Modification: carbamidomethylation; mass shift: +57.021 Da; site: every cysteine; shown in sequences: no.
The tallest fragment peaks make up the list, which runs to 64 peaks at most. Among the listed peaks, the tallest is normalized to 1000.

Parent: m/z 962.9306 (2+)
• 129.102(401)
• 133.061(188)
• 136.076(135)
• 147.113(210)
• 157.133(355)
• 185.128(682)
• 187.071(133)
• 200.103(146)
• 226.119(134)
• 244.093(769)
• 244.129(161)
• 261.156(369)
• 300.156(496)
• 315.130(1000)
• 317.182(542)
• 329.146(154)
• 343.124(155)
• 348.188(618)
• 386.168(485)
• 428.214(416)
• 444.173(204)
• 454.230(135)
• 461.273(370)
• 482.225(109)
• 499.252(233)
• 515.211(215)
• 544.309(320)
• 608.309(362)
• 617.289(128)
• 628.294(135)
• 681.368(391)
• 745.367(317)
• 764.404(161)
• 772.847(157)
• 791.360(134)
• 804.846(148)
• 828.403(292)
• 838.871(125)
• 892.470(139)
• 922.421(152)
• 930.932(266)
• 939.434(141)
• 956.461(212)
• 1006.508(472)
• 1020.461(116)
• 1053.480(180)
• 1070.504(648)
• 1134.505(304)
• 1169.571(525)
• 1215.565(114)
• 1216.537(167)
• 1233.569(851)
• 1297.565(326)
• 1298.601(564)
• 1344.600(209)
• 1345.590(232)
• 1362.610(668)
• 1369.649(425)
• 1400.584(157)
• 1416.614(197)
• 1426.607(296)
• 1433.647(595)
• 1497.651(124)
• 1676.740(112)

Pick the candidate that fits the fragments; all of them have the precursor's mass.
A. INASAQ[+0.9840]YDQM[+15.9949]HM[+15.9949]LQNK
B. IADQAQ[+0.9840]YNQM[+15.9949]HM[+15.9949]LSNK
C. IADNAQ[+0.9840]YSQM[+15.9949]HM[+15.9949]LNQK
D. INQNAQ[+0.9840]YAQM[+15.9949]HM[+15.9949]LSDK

B.

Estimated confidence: 99%
Labelled peaks: 147.113 -> y1; 261.156 -> y2; 348.188 -> y3; 461.273 -> y4; 608.309 -> y5; 745.367 -> y6; 1020.461 -> y8; 1134.505 -> y9; 1297.565 -> y10; 1426.607 -> y11; 1497.651 -> y12; 185.128 -> b2; 300.156 -> b3; 428.214 -> b4; 499.252 -> b5; 628.294 -> b6; 791.360 -> b7; 129.102 -> y1-H2O; 244.129 -> y2-NH3; 544.309 -> y5-CH4SO; 681.368 -> y6-CH4SO; 828.403 -> y7-CH4SO; 956.461 -> y8-CH4SO; 1070.504 -> y9-CH4SO; 1233.569 -> y10-CH4SO; 1362.610 -> y11-CH4SO; 1433.647 -> y12-CH4SO; 804.846 -> y13-NH3^2; 1676.740 -> y14-CH4SO; 482.225 -> b5-NH3; 1400.584 -> b12-CH4SO; 157.133 -> a2; 930.932 -> parent-CH4SO^2; 315.130 -> ADQ internal; 329.146 -> QAQ[+0.9840] internal; 386.168 -> ADQA internal; 444.173 -> DQAQ[+0.9840] internal; 136.076 -> immonium Y